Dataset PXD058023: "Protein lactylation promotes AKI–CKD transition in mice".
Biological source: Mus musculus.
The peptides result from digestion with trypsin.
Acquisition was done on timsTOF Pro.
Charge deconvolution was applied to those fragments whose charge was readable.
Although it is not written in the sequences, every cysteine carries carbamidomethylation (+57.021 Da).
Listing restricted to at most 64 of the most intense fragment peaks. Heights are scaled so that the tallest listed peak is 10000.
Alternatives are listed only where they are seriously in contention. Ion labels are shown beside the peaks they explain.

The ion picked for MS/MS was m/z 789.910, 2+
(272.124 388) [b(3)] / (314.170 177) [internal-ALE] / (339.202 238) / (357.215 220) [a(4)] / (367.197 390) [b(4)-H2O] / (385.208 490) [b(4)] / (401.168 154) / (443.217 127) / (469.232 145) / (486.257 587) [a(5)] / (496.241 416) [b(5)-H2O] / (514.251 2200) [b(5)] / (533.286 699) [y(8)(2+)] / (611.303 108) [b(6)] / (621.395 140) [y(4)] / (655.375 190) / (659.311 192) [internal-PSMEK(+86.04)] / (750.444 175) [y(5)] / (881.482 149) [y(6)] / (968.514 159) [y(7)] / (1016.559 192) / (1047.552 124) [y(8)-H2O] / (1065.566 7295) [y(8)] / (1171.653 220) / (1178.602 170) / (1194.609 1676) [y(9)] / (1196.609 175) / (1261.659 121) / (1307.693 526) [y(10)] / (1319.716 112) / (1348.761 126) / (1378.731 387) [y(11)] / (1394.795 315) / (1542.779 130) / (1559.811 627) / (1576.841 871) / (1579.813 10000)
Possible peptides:
1) EAALEPSMEK(+86.04)IFK 90%
Intensity explained: 54%
Backbone bonds with an ion: 8 of 12
Organism: Mus musculus